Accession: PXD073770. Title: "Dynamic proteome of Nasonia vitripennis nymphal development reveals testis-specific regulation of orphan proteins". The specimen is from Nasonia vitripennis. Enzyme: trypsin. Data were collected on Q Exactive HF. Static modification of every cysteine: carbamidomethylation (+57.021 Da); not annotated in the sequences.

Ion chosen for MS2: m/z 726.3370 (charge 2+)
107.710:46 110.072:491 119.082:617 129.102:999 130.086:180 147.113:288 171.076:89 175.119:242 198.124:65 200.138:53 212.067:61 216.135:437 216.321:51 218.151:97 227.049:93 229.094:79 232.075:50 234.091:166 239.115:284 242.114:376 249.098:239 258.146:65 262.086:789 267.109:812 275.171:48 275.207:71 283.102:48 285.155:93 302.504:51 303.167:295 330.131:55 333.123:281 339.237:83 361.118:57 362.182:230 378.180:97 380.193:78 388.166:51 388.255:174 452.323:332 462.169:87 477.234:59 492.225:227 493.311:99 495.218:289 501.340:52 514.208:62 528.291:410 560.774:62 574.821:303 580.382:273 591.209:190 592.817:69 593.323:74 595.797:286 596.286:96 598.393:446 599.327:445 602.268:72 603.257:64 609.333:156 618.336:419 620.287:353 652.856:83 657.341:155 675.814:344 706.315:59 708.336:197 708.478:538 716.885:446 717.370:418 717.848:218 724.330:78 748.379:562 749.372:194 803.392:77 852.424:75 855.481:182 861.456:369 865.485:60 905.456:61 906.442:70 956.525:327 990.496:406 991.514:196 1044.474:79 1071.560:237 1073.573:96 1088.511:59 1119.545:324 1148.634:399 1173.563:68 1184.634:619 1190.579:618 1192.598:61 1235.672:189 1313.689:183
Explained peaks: 129.10 = y1-H2O, 130.09 = y1-NH3, 147.11 = y1, 200.14 = y2-H2O, 218.15 = y2, 234.09 = a2, 262.09 = b2, 330.13 = internal-AEE, 333.12 = b3, 361.12 = internal-CAE, 378.18 = y3, 462.17 = b4, 492.23 = y4, 591.21 = b5, 595.80 = y10^2, 603.26 = y5-NH3, 620.29 = y5, 675.81 = y11^2, 748.38 = y6, 861.46 = y7, 990.50 = y8, 1119.55 = y9, 1173.56 = y10-NH3, 1190.58 = y10
Candidate sequences:
1) TCAEEIKQNCAK (confident)
Chemical formula: C57H98N18O22S2; Theoretical neutral mass: 1450.6544 Da; Intensity explained: 33%; Protein's organism: Nasonia vitripennis; Observed mass: 1450.659 Da; Order not fixed by the main ion series: none